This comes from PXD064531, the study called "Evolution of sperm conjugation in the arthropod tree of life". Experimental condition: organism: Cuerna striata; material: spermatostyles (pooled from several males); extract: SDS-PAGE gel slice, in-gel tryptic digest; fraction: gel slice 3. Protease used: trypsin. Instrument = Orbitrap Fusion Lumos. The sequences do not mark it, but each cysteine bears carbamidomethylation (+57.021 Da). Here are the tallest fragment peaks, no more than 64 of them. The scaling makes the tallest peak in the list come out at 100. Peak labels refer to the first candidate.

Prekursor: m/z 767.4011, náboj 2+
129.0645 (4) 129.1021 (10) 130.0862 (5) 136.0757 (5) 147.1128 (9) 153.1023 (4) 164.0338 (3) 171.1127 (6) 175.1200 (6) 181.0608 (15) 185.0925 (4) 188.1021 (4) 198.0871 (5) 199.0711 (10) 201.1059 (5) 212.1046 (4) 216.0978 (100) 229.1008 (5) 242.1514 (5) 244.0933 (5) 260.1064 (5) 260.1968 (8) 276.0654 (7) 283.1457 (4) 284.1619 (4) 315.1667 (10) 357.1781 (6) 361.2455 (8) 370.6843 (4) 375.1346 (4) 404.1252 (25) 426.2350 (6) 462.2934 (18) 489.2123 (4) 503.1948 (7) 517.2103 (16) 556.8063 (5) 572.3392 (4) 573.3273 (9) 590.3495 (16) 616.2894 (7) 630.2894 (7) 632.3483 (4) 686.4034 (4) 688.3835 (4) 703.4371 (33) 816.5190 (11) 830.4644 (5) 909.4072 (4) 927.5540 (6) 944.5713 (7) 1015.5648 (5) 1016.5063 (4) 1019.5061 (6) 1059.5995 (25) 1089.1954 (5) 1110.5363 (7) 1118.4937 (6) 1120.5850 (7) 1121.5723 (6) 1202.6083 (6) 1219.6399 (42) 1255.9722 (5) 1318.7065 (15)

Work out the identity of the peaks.
216.10,b2
1219.64,y10
703.44,y6
1059.60,y9
404.13,internal CDQ
462.29,y4
590.35,y5
517.21,internal CDQI
1318.71,y11
816.52,y7
199.07,b2-NH3
129.10,y1-H2O
315.17,b3
147.11,y1
573.33,y5-NH3
361.25,y3
260.20,y2
276.07,internal CD
503.19,internal QVCD
944.57,y8
1202.61,y10-NH3
927.55,y8-NH3
357.18,internal DQI
242.15,internal QI
130.09,y1-NH3
198.09,b2-H2O
260.11,internal VC
244.09,internal DQ
375.13,internal VCD
572.34,y5-H2O
188.10,a2
686.40,y6-NH3

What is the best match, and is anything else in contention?
SQVCDQILQTTLK [99%]

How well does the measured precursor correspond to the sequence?
Computed m/z 767.4007, giving +0.5 ppm error.

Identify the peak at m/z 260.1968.
Assignment for m/z 260.1968: y2, i.e. the last 2 residues (LK), charge 1+.